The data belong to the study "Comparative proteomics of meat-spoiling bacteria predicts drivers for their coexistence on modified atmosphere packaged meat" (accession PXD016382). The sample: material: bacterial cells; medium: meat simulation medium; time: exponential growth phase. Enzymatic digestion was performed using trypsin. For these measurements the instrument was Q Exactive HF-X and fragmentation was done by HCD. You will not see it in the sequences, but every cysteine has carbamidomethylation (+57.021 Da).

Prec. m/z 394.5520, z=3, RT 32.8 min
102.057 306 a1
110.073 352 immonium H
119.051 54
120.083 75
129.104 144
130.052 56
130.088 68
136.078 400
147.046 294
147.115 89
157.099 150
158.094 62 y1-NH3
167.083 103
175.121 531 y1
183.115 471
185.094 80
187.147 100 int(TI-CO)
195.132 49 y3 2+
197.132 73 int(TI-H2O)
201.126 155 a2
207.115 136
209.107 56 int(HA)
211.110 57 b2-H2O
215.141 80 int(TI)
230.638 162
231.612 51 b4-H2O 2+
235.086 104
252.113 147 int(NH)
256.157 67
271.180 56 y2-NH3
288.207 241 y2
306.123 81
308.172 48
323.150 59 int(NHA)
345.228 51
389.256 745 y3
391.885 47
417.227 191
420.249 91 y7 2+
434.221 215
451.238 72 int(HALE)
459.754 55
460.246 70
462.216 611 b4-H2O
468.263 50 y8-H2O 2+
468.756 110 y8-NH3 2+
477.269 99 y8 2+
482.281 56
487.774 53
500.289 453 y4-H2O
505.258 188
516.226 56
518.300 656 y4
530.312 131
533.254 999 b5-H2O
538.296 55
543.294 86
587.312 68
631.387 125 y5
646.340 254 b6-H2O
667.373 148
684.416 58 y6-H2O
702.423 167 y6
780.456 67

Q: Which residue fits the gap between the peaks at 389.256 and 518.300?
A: Delta = 129.044; match: glutamate (E) (residue mass 129.043).

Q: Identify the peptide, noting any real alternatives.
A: EVNHALETIR (0.99)

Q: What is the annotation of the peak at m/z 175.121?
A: The peak at m/z 175.121 is assigned to y1, which represents the last residue (R), charge 1+.

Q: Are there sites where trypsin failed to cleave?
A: The peptide contains none.

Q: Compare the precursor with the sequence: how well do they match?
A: The error is +11.9 ppm, given a calculated m/z of 394.5473.

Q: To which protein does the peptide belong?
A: Glutamine ABC transporter substrate-binding protein (CKN69_05355, A0A7Z8CYQ1, Carnobacterium divergens), residues 238 to 247; number of other genes with the same peptide: 1.